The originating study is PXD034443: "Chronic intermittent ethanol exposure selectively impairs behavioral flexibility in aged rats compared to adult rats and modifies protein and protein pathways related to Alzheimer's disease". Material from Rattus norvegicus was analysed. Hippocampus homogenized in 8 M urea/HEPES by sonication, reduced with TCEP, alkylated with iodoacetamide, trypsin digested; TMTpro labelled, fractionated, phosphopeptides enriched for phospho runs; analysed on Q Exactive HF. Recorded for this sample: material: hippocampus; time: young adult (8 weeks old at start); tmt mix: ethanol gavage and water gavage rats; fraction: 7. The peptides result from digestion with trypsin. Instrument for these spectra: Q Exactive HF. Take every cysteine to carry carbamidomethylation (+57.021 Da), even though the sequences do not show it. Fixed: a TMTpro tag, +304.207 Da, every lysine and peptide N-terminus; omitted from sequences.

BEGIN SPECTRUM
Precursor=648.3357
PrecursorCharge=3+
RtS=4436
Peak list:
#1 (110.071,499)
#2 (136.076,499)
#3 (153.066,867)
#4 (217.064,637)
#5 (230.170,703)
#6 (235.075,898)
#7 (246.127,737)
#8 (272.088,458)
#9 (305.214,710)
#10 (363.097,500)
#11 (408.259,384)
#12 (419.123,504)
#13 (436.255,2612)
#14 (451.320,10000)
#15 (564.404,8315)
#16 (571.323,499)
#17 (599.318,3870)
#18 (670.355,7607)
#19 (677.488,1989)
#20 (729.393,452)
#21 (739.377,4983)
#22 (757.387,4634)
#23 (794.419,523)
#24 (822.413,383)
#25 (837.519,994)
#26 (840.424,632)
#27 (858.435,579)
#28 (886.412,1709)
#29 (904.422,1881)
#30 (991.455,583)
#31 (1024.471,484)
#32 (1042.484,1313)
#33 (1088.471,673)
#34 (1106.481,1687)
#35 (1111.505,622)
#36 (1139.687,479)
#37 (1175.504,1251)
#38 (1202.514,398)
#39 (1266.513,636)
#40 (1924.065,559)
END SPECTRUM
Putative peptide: MYASM[Oxidation]SDCLIK
Chance of being right: 0.99
Theoretical neutral mass: 1941.9859 Da; Mass error: -0.3 ppm; Bonds covered: 10 of 10; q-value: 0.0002; From protein: Mitochondrial glutamate carrier 1 (Slc25a22, A0A0G2K5L2); Protein positions: 45-55; Taxon: Rattus norvegicus; Observed mass: 1941.985 Da; Order not fixed by the main ion series: none
Assignments: {"y1": 451.320, "y2": 564.404, "y3": 677.488, "y4": 837.519, "b1": 436.255, "b2": 599.318, "b3": 670.355, "b4": 757.387, "b5": 904.422, "b6": 991.455, "b7": 1106.481, "b8": 1266.513, "b4-H2O": 739.377, "b5-CH4SO": 840.424, "b5-H2O": 886.412, "b7-CH4SO": 1042.484, "b7-H2O": 1088.471, "b8-CH4SO": 1202.514, "a1": 408.259, "a2": 571.323, "a4": 729.393, "SM[Oxidation]-H2O internal": 217.064, "SM[Oxidation] internal": 235.075, "SDC internal": 363.097, "immonium Y": 136.076, "tag ion": 305.214}